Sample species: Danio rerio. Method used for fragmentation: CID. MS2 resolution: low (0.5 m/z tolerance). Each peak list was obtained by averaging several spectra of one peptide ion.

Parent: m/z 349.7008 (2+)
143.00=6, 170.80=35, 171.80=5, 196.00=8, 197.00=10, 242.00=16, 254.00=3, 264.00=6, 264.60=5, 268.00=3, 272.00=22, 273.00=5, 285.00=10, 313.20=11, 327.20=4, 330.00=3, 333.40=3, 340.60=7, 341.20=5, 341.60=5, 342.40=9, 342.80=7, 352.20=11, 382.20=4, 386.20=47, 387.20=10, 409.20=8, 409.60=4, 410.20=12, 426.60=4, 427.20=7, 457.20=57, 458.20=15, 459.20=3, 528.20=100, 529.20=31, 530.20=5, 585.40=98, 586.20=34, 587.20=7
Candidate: IGAANPR
Assignment confidence: almost certain, 99%
PTMs: none
Bonds covered: 5 of 6
Taxon: Danio rerio
Stretches of unproven order: P6-R7
Marked peaks: a2 (143.00); b2 (170.80); b3 (242.00); y2 (272.00); b4 (313.20); y3 (386.20); y3 iso1 (387.20); b5-18 (409.20); b5-17 (410.20); b5 (427.20); y4 (457.20); y4 iso1 (458.20); y5 (528.20); y5 iso1 (529.20); y6 (585.40)